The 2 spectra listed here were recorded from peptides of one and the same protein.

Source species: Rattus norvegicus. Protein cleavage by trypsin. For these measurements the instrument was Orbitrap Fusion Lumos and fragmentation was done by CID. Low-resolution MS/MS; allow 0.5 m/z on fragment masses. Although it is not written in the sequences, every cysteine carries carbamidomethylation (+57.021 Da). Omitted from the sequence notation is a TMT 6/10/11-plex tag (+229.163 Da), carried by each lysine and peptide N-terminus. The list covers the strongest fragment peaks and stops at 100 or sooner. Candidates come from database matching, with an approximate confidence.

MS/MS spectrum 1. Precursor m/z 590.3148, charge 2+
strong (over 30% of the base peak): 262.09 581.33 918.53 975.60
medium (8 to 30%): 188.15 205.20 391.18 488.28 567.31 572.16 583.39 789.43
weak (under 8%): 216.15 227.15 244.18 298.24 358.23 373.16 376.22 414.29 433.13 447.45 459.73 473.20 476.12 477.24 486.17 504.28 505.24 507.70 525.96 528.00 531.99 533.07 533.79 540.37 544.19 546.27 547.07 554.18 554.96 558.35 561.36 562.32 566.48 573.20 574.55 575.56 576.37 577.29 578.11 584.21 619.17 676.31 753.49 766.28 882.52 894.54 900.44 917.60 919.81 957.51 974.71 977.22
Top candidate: AIFDLEGW
Est. probability: 0.99
Annotated peaks:
- 188.15: y1-NH3
- 205.20: y1
- 244.18: y2-H2O
- 262.09: y2
- 373.16: y3-H2O
- 391.18: y3
- 414.29: b2
- 504.28: y4
- 505.24: y4 M+1
- 561.36: b3
- 562.32: b3 M+1
- 581.33: precursor-H2O++
- 619.17: y5
- 676.31: b4
- 766.28: y6
- 789.43: b5
- 918.53: b6
- 975.60: b7

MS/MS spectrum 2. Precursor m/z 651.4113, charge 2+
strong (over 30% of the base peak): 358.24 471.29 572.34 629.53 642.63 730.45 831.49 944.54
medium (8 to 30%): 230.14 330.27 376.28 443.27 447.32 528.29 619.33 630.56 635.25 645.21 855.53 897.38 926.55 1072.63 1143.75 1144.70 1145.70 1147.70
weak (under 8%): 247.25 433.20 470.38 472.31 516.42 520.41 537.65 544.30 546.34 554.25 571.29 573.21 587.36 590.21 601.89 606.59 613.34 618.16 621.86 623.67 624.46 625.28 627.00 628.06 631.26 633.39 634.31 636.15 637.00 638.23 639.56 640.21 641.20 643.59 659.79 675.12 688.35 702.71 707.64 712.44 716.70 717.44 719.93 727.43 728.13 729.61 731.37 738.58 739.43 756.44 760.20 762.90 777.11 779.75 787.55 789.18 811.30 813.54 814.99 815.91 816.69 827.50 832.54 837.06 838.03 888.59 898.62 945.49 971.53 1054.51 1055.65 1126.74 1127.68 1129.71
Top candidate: QITPSVAK
Est. probability: 0.99
Annotated peaks:
- 330.27: a1
- 358.24: b1
- 376.28: y1
- 443.27: a2
- 447.32: y2
- 471.29: b2
- 472.31: b2 M+1
- 528.29: y3-H2O
- 544.30: a3
- 546.34: y3
- 554.25: b3-H2O
- 572.34: b3
- 573.21: b3 M+1
- 633.39: y4
- 634.31: y4 M+1
- 642.63: precursor-H2O++
- 712.44: y5-H2O
- 730.45: y5
- 731.37: y5 M+1
- 756.44: b5
- 813.54: y6-H2O
- 827.50: a6
- 831.49: y6
- 832.54: y6 M+1
- 855.53: b6
- 926.55: b7
- 944.54: y7
- 945.49: y7 M+1

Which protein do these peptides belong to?
Alpha-tocopherol transfer protein (Ttpa, P41034).

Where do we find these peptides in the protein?
AIFDLEGW (156-163), QITPSVAK (170-177).

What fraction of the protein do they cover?
6%, that is 16 of 278 residues.